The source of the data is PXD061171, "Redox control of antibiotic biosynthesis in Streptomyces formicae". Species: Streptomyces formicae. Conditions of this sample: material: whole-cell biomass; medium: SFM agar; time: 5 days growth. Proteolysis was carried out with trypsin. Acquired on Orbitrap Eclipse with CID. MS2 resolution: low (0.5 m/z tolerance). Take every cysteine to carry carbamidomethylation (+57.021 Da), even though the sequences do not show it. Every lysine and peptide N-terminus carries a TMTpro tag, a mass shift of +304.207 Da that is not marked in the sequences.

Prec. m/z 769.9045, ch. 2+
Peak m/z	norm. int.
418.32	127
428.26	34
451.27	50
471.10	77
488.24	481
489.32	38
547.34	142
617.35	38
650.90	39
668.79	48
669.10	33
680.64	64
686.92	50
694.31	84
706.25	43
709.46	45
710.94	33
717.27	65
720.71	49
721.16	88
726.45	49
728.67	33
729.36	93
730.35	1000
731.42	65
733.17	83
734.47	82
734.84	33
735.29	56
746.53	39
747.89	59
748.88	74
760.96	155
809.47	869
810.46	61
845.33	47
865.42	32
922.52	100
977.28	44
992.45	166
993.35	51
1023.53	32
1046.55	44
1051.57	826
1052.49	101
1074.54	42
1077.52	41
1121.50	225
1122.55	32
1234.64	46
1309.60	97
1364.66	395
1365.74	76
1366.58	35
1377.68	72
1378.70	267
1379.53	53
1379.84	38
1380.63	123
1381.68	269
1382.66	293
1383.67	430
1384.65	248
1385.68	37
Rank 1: LEFDLEPTDR - very strong
PTMs: only the fixed ones; Formula: C62[13C]7H108N14[15N]2O23; Species: Streptomyces formicae; Measured neutral mass: 1537.794 Da; Stretches of unproven order: P7-D9
Assigned peaks: 730.35 y6, 809.47 b4, 1051.57 b6, 488.24 y4, 1364.66 b9, 1121.50 y9, 992.45 y8, 760.96 parent-H2O++, 547.34 b2, 418.32 b1, 1052.49 b6 isotope, 922.52 b5, 694.31 b3, 1365.74 b9 isotope, 731.42 y6 isotope, 810.46 b4 isotope, 993.35 y8 isotope, 845.33 y7, 617.35 y5, 489.32 y4 isotope, 1122.55 y9 isotope, 1023.53 a6